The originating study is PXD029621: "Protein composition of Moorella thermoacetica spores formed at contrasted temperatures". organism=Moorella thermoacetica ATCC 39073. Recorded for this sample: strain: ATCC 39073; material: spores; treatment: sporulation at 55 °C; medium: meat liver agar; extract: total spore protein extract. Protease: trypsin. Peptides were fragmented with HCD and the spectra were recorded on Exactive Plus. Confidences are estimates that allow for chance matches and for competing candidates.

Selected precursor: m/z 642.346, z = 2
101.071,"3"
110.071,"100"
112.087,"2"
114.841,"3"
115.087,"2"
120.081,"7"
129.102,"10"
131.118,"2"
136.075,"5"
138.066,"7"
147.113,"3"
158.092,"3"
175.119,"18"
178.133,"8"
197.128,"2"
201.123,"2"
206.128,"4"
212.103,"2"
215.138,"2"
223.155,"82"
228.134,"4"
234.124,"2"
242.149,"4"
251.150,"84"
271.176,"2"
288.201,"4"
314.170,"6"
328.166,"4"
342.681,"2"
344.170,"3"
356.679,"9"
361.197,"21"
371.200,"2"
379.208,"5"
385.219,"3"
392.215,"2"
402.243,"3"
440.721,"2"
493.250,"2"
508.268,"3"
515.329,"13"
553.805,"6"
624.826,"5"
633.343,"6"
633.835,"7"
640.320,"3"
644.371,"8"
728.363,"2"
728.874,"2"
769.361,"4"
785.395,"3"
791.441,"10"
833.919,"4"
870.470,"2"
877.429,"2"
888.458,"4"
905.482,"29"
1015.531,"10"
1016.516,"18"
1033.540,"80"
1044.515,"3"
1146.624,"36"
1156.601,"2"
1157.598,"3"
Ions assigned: {"y1 +R": 175.119, "y2 +L": 288.201, "y3 +N": 402.243, "y4 +L": 515.329, "y5 +E": 644.371, "y6 +F": 791.441, "y7 +N": 905.482, "y8 +Q": 1033.540, "y9 +L": 1146.624, "b2 +HL": 251.150, "b3 +Q": 379.208, "b4 +N": 493.250, "b5 +F": 640.320, "b6 +E": 769.361, "y1-NH3": 158.092, "y2-NH3": 271.176, "y3-NH3": 385.219, "y7-NH3": 888.458, "y8-H2O": 1015.531, "y8-NH3": 1016.516, "y8-H2O(2+)": 508.268, "b3-H2O": 361.197, "a2": 223.155, "precursor-H2O(2+)": 633.343, "precursor-NH3(2+)": 633.835, "internal-LN": 228.134, "internal-LQ": 242.149, "immonium Q": 101.071, "immonium H": 110.071, "immonium R-NH3": 112.087, "immonium F": 120.081}
Possible sequences: {"HLQNFELNLR": "99%"}
Elemental formula: C57H90N18O16
Theoretical neutral mass: 1282.6782 Da
Intensity explained: 83%
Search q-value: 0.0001
From protein: Xylose isomerase (Moth_2026, Q2RGW7)
Location: 19-28
Measured neutral mass: 1282.677 Da
Order not shown by the fragments: none